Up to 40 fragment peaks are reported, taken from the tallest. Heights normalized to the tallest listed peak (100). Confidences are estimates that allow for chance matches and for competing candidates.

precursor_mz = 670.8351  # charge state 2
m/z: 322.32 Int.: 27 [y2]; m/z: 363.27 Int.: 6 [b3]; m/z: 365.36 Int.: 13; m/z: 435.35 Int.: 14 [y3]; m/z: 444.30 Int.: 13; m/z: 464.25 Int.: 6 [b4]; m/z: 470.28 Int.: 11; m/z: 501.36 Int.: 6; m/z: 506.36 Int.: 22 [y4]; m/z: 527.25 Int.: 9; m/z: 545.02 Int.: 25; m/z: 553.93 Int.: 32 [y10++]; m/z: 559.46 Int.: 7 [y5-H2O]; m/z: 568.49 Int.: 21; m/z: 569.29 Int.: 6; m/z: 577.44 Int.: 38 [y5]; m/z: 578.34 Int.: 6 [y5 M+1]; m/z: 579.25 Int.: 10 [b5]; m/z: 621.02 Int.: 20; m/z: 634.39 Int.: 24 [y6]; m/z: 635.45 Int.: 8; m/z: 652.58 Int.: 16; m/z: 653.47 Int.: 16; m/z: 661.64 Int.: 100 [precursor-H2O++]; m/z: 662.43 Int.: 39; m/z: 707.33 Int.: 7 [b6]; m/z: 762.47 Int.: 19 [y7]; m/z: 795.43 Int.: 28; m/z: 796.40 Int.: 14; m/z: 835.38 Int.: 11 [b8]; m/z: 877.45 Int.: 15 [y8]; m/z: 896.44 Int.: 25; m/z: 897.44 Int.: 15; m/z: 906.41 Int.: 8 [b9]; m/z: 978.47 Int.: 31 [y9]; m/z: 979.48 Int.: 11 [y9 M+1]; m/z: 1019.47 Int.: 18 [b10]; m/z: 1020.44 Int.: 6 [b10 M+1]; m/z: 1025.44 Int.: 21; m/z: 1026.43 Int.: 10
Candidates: {"AYQTDQGAAIFR": "99%"}
Modified residues: none
Precursor mass error: +2.7 ppm
Bond coverage: 9 of 11
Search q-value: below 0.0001
Stretches of unproven order: A1-Y2, F11-R12

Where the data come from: The study's record names Bathymodiolus thermophilus and Bathymodiolus azoricus. Cleaved with trypsin. Fragment m/z values are accurate only to about 0.5.